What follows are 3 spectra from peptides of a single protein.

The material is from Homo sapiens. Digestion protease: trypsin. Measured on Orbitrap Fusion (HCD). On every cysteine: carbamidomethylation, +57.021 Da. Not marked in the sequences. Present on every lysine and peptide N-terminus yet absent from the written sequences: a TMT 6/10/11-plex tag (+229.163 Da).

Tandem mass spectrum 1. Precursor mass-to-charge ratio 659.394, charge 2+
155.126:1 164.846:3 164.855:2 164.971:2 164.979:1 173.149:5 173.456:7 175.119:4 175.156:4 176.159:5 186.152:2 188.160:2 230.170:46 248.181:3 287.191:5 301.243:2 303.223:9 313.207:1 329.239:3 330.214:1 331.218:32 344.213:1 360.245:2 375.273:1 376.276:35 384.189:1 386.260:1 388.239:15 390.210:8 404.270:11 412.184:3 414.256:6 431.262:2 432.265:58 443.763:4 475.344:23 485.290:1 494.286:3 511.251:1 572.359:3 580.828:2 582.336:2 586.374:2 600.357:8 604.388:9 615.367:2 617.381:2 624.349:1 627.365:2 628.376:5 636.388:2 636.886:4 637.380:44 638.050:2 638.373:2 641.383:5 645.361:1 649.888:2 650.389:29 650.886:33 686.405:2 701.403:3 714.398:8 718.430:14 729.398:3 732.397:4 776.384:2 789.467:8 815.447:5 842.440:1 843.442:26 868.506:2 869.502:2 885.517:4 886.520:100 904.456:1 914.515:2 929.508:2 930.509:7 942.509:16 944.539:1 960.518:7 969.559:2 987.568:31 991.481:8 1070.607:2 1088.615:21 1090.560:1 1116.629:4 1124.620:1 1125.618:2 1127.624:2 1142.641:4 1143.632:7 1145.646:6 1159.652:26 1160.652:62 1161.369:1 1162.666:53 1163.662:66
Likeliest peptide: TTPANEVK [high]
Peak annotations: intact tag at 230.17, a1 at 303.22, b1 at 331.22, y1 at 376.28, int TPAN at 384.19, a2 at 404.27, int PANE at 412.18, b2-H2O at 414.26, b2 at 432.27, y6++ at 443.76, y2 at 475.34, y7++ at 494.29, int PANEV at 511.25, a4 at 572.36, y3-H2O at 586.37, b4 at 600.36, y3 at 604.39, p-H2O++ at 650.39, p-H2O++ isotope at 650.89, a5 at 686.41, y4-NH3 at 701.40, b5 at 714.40, y4 at 718.43, y5 at 789.47, a6 at 815.45, b6 at 843.44, y6-H2O at 868.51, y6 at 886.52, a7 at 914.52, b7 at 942.51, y7-H2O at 969.56, y7 at 987.57
Probably mixed in: VSQASIDQSR (2+), giving y1 at 175.12, y3 at 390.21, b4 at 615.37, y7 at 776.38, b7 at 930.51, y9 at 991.48

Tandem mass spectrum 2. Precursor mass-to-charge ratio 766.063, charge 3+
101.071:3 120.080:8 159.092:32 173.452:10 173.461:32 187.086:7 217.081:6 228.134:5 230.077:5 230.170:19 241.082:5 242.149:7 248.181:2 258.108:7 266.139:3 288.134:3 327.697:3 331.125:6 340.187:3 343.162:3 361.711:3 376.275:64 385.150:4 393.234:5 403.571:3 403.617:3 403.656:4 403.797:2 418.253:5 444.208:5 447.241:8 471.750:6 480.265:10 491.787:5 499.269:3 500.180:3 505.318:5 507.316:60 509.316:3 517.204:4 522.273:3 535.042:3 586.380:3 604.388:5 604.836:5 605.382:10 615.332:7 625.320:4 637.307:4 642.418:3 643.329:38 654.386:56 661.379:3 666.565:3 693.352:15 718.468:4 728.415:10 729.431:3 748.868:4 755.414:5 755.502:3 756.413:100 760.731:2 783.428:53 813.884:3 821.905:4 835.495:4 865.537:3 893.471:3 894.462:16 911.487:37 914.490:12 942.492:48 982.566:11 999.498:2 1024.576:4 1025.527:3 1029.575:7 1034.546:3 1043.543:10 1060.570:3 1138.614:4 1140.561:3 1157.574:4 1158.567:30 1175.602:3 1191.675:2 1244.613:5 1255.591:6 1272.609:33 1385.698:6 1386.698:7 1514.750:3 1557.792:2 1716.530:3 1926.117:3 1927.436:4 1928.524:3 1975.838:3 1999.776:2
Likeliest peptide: YSYLWTDNLQEFMK [high]
Peak annotations: imm. Q at 101.07, imm. F at 120.08, imm. W at 159.09, int TD at 217.08, int NL at 228.13, int DN at 230.08, intact tag at 230.17, int LQ at 242.15, int QE at 258.11, int WT at 288.13, y3++ at 327.70, int TDN at 331.13, int DNL at 343.16, y1 at 376.28, b1 at 393.23, int TDNL at 444.21, y5-H2O++ at 447.24, b2 at 480.27, y2 at 507.32, int WTDN at 517.20, a3 at 615.33, b3-H2O at 625.32, b3 at 643.33, y3 at 654.39, a4 at 728.42, b4 at 756.41, y4 at 783.43, y5-H2O at 893.47, y5-NH3 at 894.46, y5 at 911.49, b5 at 942.49, y6 at 1024.58, b6-H2O at 1025.53, b6 at 1043.54, y7 at 1138.61, b7-H2O at 1140.56, b7 at 1158.57, a8 at 1244.61, b8-NH3 at 1255.59, b8 at 1272.61, b9 at 1385.70, b9 isotope at 1386.70

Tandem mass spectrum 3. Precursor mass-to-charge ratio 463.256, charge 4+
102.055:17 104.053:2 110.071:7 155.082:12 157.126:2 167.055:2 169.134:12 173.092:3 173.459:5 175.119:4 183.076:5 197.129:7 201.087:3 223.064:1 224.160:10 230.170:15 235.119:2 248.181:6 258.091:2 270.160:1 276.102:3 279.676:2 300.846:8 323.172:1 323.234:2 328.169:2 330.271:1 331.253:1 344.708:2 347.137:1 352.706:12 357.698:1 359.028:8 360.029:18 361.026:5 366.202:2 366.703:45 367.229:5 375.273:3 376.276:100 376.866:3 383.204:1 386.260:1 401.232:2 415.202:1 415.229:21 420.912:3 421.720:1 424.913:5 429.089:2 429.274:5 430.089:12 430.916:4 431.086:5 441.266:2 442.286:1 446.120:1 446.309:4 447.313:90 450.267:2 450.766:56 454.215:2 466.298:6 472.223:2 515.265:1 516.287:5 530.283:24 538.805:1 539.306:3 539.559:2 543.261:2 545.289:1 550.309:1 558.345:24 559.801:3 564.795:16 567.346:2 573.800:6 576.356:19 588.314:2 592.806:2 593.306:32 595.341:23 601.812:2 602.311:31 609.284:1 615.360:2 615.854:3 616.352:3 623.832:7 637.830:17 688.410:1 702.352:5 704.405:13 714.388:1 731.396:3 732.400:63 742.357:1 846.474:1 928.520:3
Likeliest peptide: HVEHPVMSGAEAK [high]
Peak annotations: imm. E at 102.06, imm. M at 104.05, imm. H at 110.07, int PV-CO at 169.13, int AE-CO at 173.09, int AE-H2O at 183.08, int PV at 197.13, int AE at 201.09, y2++ at 224.16, intact tag at 230.17, int HP at 235.12, int MSG-H2O at 258.09, int MSG at 276.10, y3-H2O++ at 279.68, int PVM at 328.17, int MSGA at 347.14, b4-H2O++ at 357.70, b4++ at 366.70, b1 at 367.23, y1 at 376.28, int PVMS at 415.20, b5++ at 415.23, y2 at 447.31, b2 at 466.30, int PVMSG at 472.22, b7++ at 530.28, int PVMSGA at 543.26, y3-H2O at 558.35, b8-H2O++ at 564.80, a3 at 567.35, b8++ at 573.80, y3 at 576.36, b9-H2O++ at 593.31, b3 at 595.34, b9++ at 602.31, b10++ at 637.83, b11++ at 702.35, a4 at 704.41, b4-H2O at 714.39, b4 at 732.40, b6 at 928.52

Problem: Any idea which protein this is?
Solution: Dynein axonemal heavy chain 17 (DNAH17, Q9UFH2).